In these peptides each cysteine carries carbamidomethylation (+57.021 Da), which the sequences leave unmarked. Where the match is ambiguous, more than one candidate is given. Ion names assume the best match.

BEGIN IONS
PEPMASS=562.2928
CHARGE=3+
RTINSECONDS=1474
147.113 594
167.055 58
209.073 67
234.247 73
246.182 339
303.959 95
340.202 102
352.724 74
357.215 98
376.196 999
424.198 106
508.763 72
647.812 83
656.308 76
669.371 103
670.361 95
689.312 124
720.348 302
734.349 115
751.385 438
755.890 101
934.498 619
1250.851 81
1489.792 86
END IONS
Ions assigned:
mz,ion
376.196,b6++
934.498,y8
147.113,y1
751.385,b6
246.182,y2
720.348,b12++
669.371,y6
755.890,y13-H2O++
357.215,y3-NH3
647.812,b11-NH3++
508.763,b8++
Hits:
* RERPPDHQHSAQVK | good, 90%
Modifications: none | Calculated monoisotopic mass: 1683.8553 Da | Share of listed intensity explained: 76% | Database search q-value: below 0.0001 | From protein: Extended synaptotagmin-2 (ESYT2, A0FGR8) | Location: 660-673 | Neutral mass: 1683.857 Da

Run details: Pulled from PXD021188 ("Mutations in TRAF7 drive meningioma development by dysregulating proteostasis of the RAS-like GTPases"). Material from Homo sapiens was analysed. Tryptic digests of meningeal cells; about 3 µg peptides on an Ultimate 3000 RSLCnano with in-house C18 column and 140 min gradient, coupled to a Q Exactive HF; data-dependent top-16 acquisition, positive mode, HCD. Cleaved with trypsin. Data acquired on Q Exactive HF.